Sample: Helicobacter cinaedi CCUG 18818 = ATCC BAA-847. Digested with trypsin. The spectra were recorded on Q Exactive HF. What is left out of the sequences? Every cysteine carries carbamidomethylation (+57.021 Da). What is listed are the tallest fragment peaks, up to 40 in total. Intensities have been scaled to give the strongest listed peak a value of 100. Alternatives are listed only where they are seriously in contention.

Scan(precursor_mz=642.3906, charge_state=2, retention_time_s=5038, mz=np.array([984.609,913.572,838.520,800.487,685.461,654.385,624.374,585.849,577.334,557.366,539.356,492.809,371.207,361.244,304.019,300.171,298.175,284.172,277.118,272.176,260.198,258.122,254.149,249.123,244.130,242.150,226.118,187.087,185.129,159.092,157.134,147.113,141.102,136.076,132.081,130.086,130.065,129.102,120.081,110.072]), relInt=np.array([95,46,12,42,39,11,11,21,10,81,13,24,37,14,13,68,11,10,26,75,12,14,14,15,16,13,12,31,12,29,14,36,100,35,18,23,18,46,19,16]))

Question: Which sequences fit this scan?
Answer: LWALDKPVTIK (near certain)

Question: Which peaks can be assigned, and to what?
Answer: 147.113 -> y1, 260.198 -> y2, 361.244 -> y3, 557.366 -> y5, 685.461 -> y6, 800.487 -> y7, 913.572 -> y8, 984.609 -> y9, 492.809 -> y9++, 585.849 -> y10++, 300.171 -> b2, 371.207 -> b3, 129.102 -> y1-H2O, 130.086 -> y1-NH3, 539.356 -> y5-H2O, 577.334 -> y10-NH3++, 272.176 -> a2, 157.134 -> int(AL-CO), 185.129 -> int(AL), 244.130 -> int(DK), 258.122 -> int(WA), 298.175 -> int(PVT), 159.092 -> Imm-W

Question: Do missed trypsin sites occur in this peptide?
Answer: No.

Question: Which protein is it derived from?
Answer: ATP-dependent metallopeptidase HflB (ftsH_1, A0AAI8MNX5), residues 77 to 87.

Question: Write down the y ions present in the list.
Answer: y1, y2, y3, y5, y6, y7, y8, y9 and y10.